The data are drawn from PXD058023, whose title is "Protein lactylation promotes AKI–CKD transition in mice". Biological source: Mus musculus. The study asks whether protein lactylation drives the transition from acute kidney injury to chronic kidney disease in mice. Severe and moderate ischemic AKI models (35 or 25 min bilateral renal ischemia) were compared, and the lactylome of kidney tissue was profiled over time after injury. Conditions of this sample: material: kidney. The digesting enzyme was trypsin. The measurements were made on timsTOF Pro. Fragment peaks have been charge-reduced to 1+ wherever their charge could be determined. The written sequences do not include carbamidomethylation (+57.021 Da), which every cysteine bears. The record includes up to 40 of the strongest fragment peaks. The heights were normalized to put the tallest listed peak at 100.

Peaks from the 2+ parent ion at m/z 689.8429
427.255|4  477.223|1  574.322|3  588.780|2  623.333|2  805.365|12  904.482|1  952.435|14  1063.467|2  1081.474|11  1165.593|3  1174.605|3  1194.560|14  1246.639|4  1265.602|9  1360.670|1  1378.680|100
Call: IALEFDK[hydroxyisobutyryl]DRAD
Estimated confidence: fairly high
Calculated mass: 1377.6776 Da
Protein: Serine beta-lactamase-like protein LACTB, mitochondrial (Lactb, Q9EP89)
Position in protein: 541-551
Order taken from the database: D6-R9
Annotated peaks:
  427.255 b4
  574.322 b5
  588.780 y9-H2O^2
  623.333 b10^2
  805.365 y6
  952.435 y7
  1063.467 y8-H2O
  1081.474 y8
  1174.605 b9
  1194.560 y9
  1265.602 y10
  1378.680 parent